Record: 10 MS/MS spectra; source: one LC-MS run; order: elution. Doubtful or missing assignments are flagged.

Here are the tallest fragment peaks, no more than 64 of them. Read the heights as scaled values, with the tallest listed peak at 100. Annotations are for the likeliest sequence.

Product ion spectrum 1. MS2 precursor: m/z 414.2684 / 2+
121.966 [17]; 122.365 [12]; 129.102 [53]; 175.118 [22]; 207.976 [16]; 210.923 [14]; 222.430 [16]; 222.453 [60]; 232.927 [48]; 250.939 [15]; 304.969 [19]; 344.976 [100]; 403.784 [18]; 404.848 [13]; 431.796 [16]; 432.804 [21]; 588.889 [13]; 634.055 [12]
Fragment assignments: no assignments
Interpretation: no confident match

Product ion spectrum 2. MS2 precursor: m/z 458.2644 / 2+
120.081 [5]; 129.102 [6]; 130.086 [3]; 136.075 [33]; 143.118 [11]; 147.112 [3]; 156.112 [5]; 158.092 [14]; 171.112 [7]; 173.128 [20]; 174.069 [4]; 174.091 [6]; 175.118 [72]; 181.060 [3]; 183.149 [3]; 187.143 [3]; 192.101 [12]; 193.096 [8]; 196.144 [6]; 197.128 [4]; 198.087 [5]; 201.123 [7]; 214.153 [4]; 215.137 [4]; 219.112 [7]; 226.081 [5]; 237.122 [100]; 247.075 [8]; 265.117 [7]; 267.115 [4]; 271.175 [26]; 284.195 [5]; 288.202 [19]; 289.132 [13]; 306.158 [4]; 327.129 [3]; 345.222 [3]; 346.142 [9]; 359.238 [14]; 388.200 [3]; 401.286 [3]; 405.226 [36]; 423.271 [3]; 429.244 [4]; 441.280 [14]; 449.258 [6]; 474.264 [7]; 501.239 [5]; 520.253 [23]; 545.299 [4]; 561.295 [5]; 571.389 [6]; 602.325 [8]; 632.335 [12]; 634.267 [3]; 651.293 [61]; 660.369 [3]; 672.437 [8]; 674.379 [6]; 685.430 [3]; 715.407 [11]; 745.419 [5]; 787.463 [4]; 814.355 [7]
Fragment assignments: 175.12 (y1+) | 345.22 (y3+) | 474.26 (y4+) | 545.30 (y5+) | 632.34 (y6+) | 745.42 (y7+) | 171.11 (b2+) | 284.20 (b3+) | 158.09 (y1-NH3+) | 143.12 (a2+) | 449.26 (p-H2O++)
Interpretation: GLLSAEVAR (confidence 0.80); none of these (confidence 0.20)
Another precursor seems to contribute: TYMDVMR/2 at m/z 458.20, with 265.12 (b2+) | 306.16 (y2+) | 405.23 (y3+) | 520.25 (y4+) | 651.29 (y5+) | 814.36 (y6+)

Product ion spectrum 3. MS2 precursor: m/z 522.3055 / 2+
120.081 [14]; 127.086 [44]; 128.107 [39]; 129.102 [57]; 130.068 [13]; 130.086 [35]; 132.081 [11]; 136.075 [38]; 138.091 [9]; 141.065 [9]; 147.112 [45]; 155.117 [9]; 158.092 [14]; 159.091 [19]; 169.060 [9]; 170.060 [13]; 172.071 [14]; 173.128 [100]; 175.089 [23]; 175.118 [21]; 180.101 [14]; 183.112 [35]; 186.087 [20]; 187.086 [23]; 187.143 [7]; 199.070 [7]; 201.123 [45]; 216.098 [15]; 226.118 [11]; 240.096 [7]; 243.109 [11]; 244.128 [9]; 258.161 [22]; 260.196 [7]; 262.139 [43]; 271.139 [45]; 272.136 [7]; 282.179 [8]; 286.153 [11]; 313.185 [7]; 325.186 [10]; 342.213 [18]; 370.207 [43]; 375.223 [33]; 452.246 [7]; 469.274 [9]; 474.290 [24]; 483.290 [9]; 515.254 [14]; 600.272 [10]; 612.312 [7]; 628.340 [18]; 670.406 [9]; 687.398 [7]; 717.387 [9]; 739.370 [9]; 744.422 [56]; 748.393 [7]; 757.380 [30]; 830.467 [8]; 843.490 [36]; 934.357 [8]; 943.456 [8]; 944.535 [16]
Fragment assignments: 175.12 (y1+) | 474.29 (y3+) | 687.40 (y6+) | 843.49 (y7+) | 201.12 (b2+) | 342.21 (b7++) | 158.09 (y1-NH3+) | 183.11 (b2-H2O+) | 173.13 (a2+) | 159.09 (immonium W)
Interpretation: SLRGGVLWR (confidence 0.35); none of these (confidence 0.65)

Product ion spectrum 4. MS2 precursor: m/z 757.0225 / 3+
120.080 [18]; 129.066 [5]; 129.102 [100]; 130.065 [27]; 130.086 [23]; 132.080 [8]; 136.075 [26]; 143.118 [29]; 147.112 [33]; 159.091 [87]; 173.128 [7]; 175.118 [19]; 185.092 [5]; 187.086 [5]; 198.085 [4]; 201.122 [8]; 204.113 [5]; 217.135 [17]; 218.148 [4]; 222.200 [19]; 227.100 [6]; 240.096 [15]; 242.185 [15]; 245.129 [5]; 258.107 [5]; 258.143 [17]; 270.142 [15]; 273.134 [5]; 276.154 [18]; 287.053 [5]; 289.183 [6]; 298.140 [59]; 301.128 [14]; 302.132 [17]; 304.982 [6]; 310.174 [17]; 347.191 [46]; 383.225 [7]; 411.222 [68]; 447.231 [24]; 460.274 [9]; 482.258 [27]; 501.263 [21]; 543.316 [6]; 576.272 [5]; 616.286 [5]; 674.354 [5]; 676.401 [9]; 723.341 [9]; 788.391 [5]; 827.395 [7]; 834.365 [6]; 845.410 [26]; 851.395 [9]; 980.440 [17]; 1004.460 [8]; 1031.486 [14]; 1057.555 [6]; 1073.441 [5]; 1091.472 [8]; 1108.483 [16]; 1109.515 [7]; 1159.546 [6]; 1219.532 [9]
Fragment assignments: no assignments
Interpretation: unidentified

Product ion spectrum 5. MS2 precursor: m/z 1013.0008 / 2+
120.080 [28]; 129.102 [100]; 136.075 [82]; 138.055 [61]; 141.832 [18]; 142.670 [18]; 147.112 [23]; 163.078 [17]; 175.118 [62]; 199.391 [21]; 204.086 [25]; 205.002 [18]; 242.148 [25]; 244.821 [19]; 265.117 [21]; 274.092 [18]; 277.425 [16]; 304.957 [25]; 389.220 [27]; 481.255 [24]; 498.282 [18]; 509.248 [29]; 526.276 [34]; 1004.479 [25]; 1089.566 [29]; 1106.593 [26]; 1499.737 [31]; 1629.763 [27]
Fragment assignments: no assignments
Interpretation: none found

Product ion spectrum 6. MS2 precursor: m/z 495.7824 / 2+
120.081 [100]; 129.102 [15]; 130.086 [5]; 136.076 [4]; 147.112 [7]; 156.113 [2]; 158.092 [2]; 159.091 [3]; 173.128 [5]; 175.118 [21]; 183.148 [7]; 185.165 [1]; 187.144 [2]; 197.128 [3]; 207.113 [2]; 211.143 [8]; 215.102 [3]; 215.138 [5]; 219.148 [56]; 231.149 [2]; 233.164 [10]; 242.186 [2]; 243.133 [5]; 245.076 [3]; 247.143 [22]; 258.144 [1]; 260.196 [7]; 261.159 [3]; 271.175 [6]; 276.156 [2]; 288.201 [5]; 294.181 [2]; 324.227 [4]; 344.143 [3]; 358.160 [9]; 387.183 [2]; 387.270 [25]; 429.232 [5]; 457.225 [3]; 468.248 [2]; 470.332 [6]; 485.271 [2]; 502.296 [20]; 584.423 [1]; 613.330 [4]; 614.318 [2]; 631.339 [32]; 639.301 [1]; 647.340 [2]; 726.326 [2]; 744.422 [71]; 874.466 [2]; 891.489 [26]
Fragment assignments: no assignments
Interpretation: unassigned

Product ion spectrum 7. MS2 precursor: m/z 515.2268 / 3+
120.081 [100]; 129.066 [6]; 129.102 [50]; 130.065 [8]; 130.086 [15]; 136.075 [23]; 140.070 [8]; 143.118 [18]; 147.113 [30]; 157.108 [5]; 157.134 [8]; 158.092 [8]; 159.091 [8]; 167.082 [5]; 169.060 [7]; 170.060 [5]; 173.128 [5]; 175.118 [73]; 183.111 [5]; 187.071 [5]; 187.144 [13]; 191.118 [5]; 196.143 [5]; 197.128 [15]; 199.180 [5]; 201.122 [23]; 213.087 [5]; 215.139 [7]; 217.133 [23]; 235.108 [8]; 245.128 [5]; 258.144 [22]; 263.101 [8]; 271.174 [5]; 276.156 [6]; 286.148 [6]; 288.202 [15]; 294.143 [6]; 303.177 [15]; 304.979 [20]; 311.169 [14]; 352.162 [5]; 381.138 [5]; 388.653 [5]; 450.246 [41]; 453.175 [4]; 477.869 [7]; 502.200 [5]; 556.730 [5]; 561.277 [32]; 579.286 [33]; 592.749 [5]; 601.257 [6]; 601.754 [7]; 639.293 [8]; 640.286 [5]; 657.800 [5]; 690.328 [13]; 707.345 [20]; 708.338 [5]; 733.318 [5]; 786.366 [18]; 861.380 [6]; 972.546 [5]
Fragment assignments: no assignments
Interpretation: unknown

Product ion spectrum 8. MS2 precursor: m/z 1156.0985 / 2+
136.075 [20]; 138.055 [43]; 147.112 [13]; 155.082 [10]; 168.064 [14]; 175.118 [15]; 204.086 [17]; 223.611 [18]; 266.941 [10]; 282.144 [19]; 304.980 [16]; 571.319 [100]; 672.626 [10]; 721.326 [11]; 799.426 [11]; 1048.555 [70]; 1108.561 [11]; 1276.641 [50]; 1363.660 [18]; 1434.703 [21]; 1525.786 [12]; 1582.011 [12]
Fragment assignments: 175.12 (y1+) | 571.32 (y5+) | 799.43 (y7+) | 1108.56 (y10+) | 1276.64 (y12+) | 1363.66 (y13+) | 1434.70 (y14+) | 1048.56 (y21++) | 155.08 (internal PG) | 282.14 (internal PPS)
Interpretation: SQPPSPGLIASPAPPDLDPEAVR (confidence 0.90)

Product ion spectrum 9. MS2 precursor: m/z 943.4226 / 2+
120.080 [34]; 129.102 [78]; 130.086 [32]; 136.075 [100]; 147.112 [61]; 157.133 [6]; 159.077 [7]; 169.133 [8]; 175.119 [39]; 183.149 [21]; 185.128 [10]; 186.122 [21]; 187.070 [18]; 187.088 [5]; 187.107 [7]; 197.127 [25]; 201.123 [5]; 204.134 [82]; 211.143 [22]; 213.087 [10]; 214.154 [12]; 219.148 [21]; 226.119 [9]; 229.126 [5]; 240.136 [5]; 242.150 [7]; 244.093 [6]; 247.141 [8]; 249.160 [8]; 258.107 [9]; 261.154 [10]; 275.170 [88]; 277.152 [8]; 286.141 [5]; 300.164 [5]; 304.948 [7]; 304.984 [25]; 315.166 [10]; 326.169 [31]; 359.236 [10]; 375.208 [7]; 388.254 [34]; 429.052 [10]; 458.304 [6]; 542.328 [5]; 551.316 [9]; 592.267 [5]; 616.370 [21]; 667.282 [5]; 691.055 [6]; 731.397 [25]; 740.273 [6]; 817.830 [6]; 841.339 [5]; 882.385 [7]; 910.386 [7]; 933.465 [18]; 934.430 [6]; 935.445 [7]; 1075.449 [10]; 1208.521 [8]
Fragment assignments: no assignments
Interpretation: unknown

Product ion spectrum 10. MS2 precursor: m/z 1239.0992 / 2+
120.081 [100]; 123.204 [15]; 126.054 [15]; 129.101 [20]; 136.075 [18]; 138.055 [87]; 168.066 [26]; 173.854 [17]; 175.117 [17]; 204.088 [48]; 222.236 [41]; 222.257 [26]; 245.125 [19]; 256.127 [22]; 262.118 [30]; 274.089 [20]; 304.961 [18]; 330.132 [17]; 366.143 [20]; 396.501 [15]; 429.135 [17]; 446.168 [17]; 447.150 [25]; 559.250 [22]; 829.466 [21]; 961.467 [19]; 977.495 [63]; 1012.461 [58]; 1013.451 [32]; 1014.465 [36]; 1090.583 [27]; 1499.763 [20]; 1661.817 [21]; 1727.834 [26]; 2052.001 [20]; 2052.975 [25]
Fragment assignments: no assignments
Interpretation: no reliable match

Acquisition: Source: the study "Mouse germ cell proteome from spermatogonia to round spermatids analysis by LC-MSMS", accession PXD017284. Sample: Mus musculus. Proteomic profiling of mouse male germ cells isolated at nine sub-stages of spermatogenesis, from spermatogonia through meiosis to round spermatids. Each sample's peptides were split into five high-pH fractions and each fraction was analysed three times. Sample conditions: material: male germ cells; fraction: fraction 2. The proteins underwent trypsin digestion. Instrument: Q Exactive HF, HCD.